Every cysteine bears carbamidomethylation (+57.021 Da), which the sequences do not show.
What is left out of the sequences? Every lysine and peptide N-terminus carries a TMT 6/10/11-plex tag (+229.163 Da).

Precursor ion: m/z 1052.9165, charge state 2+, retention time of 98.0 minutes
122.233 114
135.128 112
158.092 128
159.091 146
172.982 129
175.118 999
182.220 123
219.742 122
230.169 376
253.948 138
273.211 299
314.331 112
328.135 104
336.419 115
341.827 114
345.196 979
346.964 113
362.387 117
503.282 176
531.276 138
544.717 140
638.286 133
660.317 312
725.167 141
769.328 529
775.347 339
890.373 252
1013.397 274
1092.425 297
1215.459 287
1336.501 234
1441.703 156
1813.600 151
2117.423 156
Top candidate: DWEDDSDEDMSNFDR (confidence 0.99)
Monoisotopic mass: 2103.8166 Da | Cleavages seen: 9 of 14 | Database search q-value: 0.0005 | Taxon: Homo sapiens | Residues the ladder does not order: S6-D7, E8-D9, S11-D14
Matched peaks: y1-NH3 = 158.092 | imm W = 159.091 | y1 = 175.118 | cleaved tag = 230.169 | b1 = 345.196 | a2 = 503.282 | b2 = 531.276 | y5 = 638.286 | b3 = 660.317 | y6 = 769.328 | b4 = 775.347 | b5 = 890.373 | y8 = 1013.397 | b7 = 1092.425 | y10 = 1215.459 | b9 = 1336.501

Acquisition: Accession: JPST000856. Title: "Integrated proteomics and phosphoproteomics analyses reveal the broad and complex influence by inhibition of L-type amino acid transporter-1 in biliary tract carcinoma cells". The sample was taken from Homo sapiens. Protease for the digest: trypsin. Instrument = Q Exactive.